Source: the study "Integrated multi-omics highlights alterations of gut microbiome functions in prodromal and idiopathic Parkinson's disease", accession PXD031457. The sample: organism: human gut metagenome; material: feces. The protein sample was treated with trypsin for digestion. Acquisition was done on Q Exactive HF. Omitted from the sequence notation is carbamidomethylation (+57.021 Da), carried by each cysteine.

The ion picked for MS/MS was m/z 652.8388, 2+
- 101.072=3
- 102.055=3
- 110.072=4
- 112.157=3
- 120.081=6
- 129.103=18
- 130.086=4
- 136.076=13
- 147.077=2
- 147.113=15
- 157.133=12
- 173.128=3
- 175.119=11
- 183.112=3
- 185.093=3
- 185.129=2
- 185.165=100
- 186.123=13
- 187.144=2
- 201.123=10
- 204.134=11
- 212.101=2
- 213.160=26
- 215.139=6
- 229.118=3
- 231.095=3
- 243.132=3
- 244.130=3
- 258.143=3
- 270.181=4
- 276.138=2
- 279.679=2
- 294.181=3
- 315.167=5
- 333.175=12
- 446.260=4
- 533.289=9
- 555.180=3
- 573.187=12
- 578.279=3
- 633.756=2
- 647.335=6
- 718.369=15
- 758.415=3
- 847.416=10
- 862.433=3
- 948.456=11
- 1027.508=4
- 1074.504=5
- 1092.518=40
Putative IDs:
1) IVGSTEANSLEGK, 99%
PTMs: none | Molecular formula: C54H93N15O22 | Calculated monoisotopic mass: 1303.6620 Da | Precursor error: +0.8 ppm | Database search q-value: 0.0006
Labelled peaks:
- y1+, 147.113
- y2+, 204.134
- y3+, 333.175
- y4+, 446.260
- y5+, 533.289
- y6+, 647.335
- y7+, 718.369
- y8+, 847.416
- y9+, 948.456
- y11+, 1092.518
- b2+, 213.160
- b3+, 270.181
- y1-H2O+, 129.103
- y1-NH3+, 130.086
- y2-H2O+, 186.123
- y3-H2O+, 315.167
- y11-H2O+, 1074.504
- a2+, 185.165
- internal SL-CO, 173.128
- internal SL-H2O, 183.112
- internal SL, 201.123
- internal LE-CO, 215.139
- internal TE, 231.095
- internal LE, 243.132
- internal VGS, 244.130
- immonium E, 102.055